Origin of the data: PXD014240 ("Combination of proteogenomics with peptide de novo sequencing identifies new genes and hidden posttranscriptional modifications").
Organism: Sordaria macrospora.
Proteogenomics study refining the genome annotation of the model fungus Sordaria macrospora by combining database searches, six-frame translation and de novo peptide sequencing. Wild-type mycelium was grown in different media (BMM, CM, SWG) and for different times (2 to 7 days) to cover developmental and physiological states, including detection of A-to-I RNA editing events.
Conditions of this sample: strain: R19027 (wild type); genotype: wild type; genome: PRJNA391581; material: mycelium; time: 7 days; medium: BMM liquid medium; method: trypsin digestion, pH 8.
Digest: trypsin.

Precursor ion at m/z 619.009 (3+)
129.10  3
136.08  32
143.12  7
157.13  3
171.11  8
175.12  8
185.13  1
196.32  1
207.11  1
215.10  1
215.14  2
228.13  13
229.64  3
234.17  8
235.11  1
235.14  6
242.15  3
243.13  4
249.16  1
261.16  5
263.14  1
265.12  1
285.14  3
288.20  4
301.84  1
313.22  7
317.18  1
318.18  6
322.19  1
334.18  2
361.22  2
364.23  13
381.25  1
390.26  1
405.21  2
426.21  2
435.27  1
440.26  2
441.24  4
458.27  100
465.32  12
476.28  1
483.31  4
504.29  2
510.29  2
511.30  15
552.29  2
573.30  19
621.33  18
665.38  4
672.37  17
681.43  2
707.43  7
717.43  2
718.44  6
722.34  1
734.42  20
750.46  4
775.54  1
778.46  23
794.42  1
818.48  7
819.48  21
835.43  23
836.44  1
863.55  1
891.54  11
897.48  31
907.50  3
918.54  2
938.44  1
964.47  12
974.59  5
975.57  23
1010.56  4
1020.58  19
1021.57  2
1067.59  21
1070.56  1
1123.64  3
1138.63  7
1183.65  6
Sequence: LIHFPVALEYVDPSVR
Estimated confidence: high, 99%
Molecular formula: C88H135N21O23 | Monoisotopic mass: 1854.0040 Da | Matched intensity: 57% | Cleavages seen: 11 of 15 | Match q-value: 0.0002 | Protein's organism: Sordaria macrospora | Specificity: one end was not made by the enzyme | Stretches of unproven order: L1-H3, P5-V6, S14-V15
Fragment annotation: 136.08 immonium Y, 143.12 internal VA-CO, 157.13 internal AL-CO, 171.11 internal VA, 175.12 y1, 185.13 internal AL, 215.10 internal VD, 215.14 internal LE-CO, 229.64 y4++, 235.14 internal YV-CO, 243.13 internal LE, 263.14 internal YV, 285.14 internal HF, 361.22 y3, 364.23 b3, 381.25 internal PVAL, 440.26 y4-H2O, 441.24 y4-NH3, 458.27 y4, 483.31 a4, 510.29 internal PVALE, 511.30 b4, 573.30 y5, 672.37 y6, 707.43 b6, 750.46 a7, 778.46 b7, 835.43 y7, 863.55 a8, 891.54 b8, 964.47 y8, 1020.58 b9, 1183.65 b10